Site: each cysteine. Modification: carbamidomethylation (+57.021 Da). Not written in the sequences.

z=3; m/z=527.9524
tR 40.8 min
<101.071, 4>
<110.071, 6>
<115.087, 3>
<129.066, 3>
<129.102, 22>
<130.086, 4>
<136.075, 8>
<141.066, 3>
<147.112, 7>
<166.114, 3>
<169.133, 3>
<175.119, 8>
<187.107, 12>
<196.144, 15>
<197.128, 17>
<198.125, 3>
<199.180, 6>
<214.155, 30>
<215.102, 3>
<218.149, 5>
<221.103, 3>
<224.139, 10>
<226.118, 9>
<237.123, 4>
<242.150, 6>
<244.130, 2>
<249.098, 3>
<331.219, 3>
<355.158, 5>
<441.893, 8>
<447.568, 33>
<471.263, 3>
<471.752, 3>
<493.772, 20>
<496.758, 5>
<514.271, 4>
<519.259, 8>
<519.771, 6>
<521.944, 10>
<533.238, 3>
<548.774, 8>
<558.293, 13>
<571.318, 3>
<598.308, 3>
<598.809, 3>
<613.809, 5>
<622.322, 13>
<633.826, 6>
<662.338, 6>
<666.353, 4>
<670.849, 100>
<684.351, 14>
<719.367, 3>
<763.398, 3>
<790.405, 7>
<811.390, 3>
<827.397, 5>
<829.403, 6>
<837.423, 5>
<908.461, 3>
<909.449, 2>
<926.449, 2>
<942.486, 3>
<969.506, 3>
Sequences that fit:
* QLPQEPVQTTERR | highly likely
Chemical formula: C66H112N22O23
Matched intensity: 56%
Backbone bonds with an ion: 6 of 12
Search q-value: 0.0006
From protein: Insulinase family protein (DWX27_10750, A0AAQ0LMH3)
Residues: 218-230
Taxon: Bacteroides intestinalis
Order not shown by the fragments: Q1-L2, P6-E11
Explained peaks: a(1) = 101.071; y(2)^2 = 166.114; int PV-28 = 169.133; y(1) = 175.119; int PV = 197.128; int PQ-28 = 198.125; a(2) = 214.155; b(2)-18 = 224.139; int PQ = 226.118; b(2) = 242.150; y(2) = 331.219; int PQE = 355.158; y(11)^3 = 447.568; y(8)^2 = 493.772; precursor-18^3 = 521.944; y(9)^2 = 558.293; y(10)-17^2 = 613.809; y(10)^2 = 622.322; y(11)-17^2 = 662.338; y(11)^2 = 670.849; y(8)-17 = 969.506

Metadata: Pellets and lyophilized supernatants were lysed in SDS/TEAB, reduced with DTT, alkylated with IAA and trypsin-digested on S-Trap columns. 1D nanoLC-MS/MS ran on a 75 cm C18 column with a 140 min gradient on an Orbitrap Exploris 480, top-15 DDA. Digest: trypsin. How were the spectra acquired? On Orbitrap Exploris 480, using HCD.